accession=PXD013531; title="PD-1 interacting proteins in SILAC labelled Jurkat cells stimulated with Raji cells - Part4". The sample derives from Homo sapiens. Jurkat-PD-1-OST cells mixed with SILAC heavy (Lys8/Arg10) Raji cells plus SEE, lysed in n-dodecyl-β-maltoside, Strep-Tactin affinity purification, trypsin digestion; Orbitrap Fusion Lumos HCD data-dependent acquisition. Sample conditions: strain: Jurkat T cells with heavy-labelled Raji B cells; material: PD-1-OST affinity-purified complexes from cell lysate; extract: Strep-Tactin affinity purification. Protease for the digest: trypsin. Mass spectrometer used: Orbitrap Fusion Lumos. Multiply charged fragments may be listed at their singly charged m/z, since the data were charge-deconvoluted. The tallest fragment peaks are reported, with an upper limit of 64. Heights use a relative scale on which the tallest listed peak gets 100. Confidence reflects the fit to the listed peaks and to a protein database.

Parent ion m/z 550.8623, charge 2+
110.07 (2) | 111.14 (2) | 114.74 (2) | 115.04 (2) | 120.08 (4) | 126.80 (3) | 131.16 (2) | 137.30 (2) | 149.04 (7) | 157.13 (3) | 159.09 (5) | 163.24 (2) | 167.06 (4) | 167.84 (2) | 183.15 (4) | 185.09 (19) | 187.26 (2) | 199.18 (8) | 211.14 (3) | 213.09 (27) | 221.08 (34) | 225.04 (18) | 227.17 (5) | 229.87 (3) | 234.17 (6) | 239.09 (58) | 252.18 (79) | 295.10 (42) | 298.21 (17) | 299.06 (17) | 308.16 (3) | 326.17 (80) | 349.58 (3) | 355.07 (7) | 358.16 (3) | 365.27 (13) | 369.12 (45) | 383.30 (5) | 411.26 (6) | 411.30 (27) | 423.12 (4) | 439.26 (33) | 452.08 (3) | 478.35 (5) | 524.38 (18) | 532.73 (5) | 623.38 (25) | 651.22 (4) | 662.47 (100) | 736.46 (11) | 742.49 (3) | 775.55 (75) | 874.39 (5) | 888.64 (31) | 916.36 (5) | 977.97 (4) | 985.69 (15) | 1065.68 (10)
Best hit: DPLLLAIIPK[Label:13C(6)15N(2)] (0.99)
Molecular formula: C47[13C]6H93N9[15N]2O13
Precursor error: +0.4 ppm
Intensity explained: 64%
Bond coverage: 7 of 9
Protein's organism: Homo sapiens
Stretches of unproven order: L5-A6, P9-K10
Assigned peaks:
110.07 (2) = none | 111.14 (2) = none | 114.74 (2) = none | 115.04 (2) = none | 120.08 (4) = none | 126.80 (3) = none | 131.16 (2) = none | 137.30 (2) = none | 149.04 (7) = none | 157.13 (3) = none | 159.09 (5) = none | 163.24 (2) = none | 167.06 (4) = none | 167.84 (2) = none | 183.15 (4) = int(PL-CO) | 185.09 (19) = a(2) | 187.26 (2) = none | 199.18 (8) = int(LL-CO) | 211.14 (3) = int(PL) | 213.09 (27) = b(2) | 221.08 (34) = none | 225.04 (18) = none | 227.17 (5) = int(LL) | 229.87 (3) = none | 234.17 (6) = y(2)-H2O | 239.09 (58) = none | 252.18 (79) = y(2) | 295.10 (42) = none | 298.21 (17) = int(LLA) | 299.06 (17) = none | 308.16 (3) = b(3)-H2O | 326.17 (80) = b(3) | 349.58 (3) = none | 355.07 (7) = none | 358.16 (3) = none | 365.27 (13) = y(3) | 369.12 (45) = none | 383.30 (5) = none | 411.26 (6) = a(4) | 411.30 (27) = int(LLLA) | 423.12 (4) = none | 439.26 (33) = b(4) | 452.08 (3) = none | 478.35 (5) = y(4) | 524.38 (18) = none | 532.73 (5) = none | 623.38 (25) = b(6) | 651.22 (4) = none | 662.47 (100) = y(6) | 736.46 (11) = b(7) | 742.49 (3) = none | 775.55 (75) = y(7) | 874.39 (5) = none | 888.64 (31) = y(8) | 916.36 (5) = none | 977.97 (4) = none | 985.69 (15) = y(9) | 1065.68 (10) = none